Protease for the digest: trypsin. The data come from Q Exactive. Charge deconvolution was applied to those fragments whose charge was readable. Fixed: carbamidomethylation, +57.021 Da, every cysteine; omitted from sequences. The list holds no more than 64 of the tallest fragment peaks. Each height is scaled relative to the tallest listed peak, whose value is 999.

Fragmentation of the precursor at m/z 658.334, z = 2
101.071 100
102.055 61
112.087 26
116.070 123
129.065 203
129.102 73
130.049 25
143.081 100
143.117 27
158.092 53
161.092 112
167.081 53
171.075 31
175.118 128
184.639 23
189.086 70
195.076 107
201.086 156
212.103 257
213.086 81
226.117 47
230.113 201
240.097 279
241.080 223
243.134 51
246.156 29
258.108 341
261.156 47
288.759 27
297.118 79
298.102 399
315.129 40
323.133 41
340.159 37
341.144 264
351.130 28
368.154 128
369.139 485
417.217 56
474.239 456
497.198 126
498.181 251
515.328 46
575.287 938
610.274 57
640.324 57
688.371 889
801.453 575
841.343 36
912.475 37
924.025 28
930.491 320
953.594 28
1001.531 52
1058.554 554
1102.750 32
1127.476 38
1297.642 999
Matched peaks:
y_1 +R 175.118
y_2 +A 246.156
y_4 +GN 417.217
y_5 +G 474.239
y_6 +T 575.287
y_7 +L 688.371
y_8 +L 801.453
y_9 +E 930.491
y_10 +A 1001.531
y_11 +G 1058.554
b_2 +QE 258.108
b_3 +G 315.129
y_1-17 158.092
y_9-18 912.475
b_2-18 240.097
b_2-17 241.080
b_3-18 297.118
b_3-17 298.102
b_4-18 368.154
b_4-17 369.139
b_5-18 497.198
b_5-17 498.181
b_6-18 610.274
a_1 101.071
a_2 230.113
internal GA 129.065
internal AE 201.086
internal EL 243.134
Imm-E 102.055
Imm-R-17 112.087
Suggested sequence: QEGAELLTGGNAR
Posterior probability: 0.99
Calculated mass: 1314.6528 Da
Matched intensity: 72%
Observed mass: 1314.653 Da
Order not shown by the fragments: Q1-E2, G10-N11